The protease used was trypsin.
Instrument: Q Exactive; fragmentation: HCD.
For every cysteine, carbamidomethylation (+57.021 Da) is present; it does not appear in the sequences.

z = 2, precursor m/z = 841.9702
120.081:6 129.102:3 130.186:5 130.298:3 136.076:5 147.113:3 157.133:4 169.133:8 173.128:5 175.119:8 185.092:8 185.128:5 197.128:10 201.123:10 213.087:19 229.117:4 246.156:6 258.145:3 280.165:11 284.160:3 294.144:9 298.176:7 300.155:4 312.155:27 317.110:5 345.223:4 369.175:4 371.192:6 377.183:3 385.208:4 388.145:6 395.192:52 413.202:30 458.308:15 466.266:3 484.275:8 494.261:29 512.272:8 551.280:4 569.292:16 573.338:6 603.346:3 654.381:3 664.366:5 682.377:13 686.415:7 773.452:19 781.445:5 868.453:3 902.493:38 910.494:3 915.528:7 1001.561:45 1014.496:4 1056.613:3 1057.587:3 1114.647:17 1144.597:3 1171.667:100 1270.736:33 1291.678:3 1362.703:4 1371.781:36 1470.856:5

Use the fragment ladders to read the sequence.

Precursor (2+) at m/z 841.9702: neutral mass 1681.926 Da.

In the y series, reading runs from the C-terminus and begins at water plus a proton (19.018):
y1 175.119: +156.101 = R
y2 246.156: +71.037 = A
y3 345.223: +99.067 = V
y4 458.308: +113.085 = L/I
y5 573.338: +115.030 = D
y6 686.415: +113.077 = L/I
y7 773.452: +87.037 = S
y8 902.493: +129.041 = E
y9 1001.561: +99.068 = V
y10 1114.647: +113.086 = L/I
y11 1171.667: +57.020 = G
y12 1270.736: +99.069 = V
y13 1371.781: +101.045 = T
y14 1470.856: +99.075 = V
Intact peptide (MH+) less the final y ion: 212.08 = possibly D + P

The b ions, taken from the N-terminus, build up from a proton (1.007):
b2 213.087: +212.080 = possibly D + P
b3 312.155: +99.068 = V
b4 413.202: +101.047 = T
b5 512.272: +99.070 = V
b6 569.292: +57.020 = G
b7 682.377: +113.085 = L/I
b8 781.445: +99.068 = V
b9 910.494: +129.049 = E

Sequence with mass gaps: [gap 212.080]VTVGLVESLDLVAR. Each L may be isoleucine.

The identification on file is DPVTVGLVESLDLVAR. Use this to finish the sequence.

DP accounts for the 212.080 gap (calc. 212.080).
Its calculated mass is 1681.925 Da, and the precursor gives 1681.926.

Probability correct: 99%
Annotated peaks: 1171.667 is y11, 395.192 is b4-H2O, 1001.561 is y9, 902.493 is y8, 1371.781 is y13, 1270.736 is y12, 413.202 is b4, 494.261 is b5-H2O, 312.155 is b3, 773.452 is y7, 213.087 is b2, 1114.647 is y10, 569.292 is b6, 458.308 is y4, 682.377 is b7, 280.165 is int. PVT-H2O, 197.128 is int. PV, 201.123 is int. VT, 294.144 is b3-H2O, 175.119 is y1, 185.092 is a2, 169.133 is int. PV-CO, 512.272 is b5, 686.415 is y6, 298.176 is int. PVT, 246.156 is y2, 573.338 is y5, 173.128 is int. VT-CO, 781.445 is b8, 664.366 is b7-H2O, 1470.856 is y14, 345.223 is y3, 551.280 is b6-H2O, 385.208 is a4, 229.117 is int. VE, 284.160 is a3, 258.145 is int. TVG, 910.494 is b9, 654.381 is a7
Apparently also in the isolation window: AIADLPSKEQLMAQIAGAINAVATK, charge 3, m/z 842.13; its peaks: 147.113 is y1, 185.128 is b2, 371.192 is b4, 484.275 is b5, 603.346 is y6, 915.528 is y10